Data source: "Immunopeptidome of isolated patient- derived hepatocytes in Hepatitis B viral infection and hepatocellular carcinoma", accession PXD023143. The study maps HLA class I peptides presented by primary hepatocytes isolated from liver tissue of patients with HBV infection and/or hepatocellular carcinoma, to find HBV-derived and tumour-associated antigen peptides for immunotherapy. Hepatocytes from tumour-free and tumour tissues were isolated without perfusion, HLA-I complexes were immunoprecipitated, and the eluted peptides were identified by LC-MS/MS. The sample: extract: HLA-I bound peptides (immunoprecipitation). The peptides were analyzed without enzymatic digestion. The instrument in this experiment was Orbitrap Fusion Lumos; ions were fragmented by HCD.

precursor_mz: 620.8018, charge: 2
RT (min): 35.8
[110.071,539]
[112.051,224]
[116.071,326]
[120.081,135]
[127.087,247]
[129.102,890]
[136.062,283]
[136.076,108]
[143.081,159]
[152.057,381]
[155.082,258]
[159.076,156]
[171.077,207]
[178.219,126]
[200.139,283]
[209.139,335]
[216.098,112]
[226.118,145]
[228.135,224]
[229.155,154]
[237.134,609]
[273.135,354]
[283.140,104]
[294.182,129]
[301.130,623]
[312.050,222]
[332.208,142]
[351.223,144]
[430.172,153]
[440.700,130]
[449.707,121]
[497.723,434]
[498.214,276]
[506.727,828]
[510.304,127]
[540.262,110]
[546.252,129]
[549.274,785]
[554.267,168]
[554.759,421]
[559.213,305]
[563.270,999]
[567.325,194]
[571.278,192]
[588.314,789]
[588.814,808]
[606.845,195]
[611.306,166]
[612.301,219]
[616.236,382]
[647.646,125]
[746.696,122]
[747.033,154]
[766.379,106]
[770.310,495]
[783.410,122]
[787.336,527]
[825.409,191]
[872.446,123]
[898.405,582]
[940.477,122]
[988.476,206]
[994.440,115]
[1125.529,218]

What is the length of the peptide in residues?
Length: 11 residues.

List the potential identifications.
HYEEGPGKNLP
Conf.: 0.99

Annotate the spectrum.
110.071 (imm H), 116.071 (y1), 127.087 (int GP-CO), 136.076 (imm Y), 155.082 (int GP), 200.139 (int NL-CO), 228.135 (int NL), 229.155 (y2), 273.135 (a2), 301.130 (b2), 430.172 (b3), 440.700 (b8-H2O 2+), 449.707 (b8 2+), 497.723 (b9-H2O 2+), 498.214 (b9-NH3 2+), 506.727 (b9 2+), 510.304 (int PGKNL), 554.267 (b10-H2O 2+), 554.759 (b10-NH3 2+), 559.213 (b4), 563.270 (b10 2+), 616.236 (b5), 770.310 (b7), 898.405 (b8), 940.477 (y9), 994.440 (b9-H2O), 1125.529 (b10)